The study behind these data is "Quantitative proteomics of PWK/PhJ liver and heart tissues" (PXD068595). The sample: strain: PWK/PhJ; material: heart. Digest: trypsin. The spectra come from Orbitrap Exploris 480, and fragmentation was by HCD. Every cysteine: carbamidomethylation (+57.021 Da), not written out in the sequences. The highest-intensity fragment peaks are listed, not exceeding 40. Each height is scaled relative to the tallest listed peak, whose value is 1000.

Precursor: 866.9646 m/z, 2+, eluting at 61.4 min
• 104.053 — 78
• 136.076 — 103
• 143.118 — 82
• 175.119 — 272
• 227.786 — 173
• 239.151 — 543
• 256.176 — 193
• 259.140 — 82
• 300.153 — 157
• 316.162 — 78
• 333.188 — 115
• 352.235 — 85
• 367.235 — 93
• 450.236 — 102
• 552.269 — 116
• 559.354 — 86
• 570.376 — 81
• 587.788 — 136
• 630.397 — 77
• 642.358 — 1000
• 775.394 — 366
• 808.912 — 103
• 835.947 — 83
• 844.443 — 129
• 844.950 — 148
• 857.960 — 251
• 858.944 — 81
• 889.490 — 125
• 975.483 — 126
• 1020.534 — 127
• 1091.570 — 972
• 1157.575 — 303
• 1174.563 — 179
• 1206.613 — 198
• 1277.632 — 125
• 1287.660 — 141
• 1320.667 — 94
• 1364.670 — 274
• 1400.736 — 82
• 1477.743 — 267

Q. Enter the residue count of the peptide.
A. 16 amino acid residues.

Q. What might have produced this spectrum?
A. VRISADAMMQALLGTR
Probability: 0.99

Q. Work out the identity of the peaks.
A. Imm-M 104.053 | y1 175.119 | b2-NH3 239.151 | b2 256.176 | y2-NH3 259.140 | y3-NH3 316.162 | y3 333.188 | b3-NH3 352.235 | b10^2 552.269 | y5 559.354 | b11^2 587.788 | y6 630.397 | b6 642.358 | y15-NH3^2 808.912 | b8 844.443 | prec-H2O^2 857.960 | y8 889.490 | b9 975.483 | y9 1020.534 | y10 1091.570 | b11 1174.563 | y11 1206.613 | y12 1277.632 | b12 1287.660 | y13 1364.670 | b13 1400.736 | y14 1477.743

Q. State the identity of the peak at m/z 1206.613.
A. m/z 1206.613 is identified as y11, representing the last 11 residues (DAMMQALLGTR), charge 1+.

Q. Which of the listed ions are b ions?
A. b2, b6, b8, b9, b10, b11, b12 and b13.

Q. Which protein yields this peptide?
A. Troponin I, cardiac muscle (Tnni3, P48787), residues 148 to 163.